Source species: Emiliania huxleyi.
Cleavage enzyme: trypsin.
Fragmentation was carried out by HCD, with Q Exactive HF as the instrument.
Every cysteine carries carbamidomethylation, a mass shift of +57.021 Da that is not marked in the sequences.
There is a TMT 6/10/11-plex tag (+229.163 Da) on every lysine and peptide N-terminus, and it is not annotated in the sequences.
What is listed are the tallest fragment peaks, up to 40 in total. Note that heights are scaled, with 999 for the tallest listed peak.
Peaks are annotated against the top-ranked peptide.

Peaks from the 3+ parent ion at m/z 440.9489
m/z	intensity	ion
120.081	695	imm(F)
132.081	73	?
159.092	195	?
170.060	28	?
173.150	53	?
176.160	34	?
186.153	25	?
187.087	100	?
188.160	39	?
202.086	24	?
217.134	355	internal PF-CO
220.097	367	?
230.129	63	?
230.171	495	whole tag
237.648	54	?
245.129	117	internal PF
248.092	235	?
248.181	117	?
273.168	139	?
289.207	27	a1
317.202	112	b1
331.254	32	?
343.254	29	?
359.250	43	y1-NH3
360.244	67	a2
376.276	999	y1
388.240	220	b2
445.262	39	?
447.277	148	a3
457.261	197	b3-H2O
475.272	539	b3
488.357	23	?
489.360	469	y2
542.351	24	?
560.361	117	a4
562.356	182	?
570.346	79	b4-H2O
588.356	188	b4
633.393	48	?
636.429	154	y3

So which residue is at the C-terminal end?
The residue is lysine (K).

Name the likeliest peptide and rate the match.
SASIPFLK
Posterior probability: 99%
Runners-up: none in contention

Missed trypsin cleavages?
Missed cleavages: none.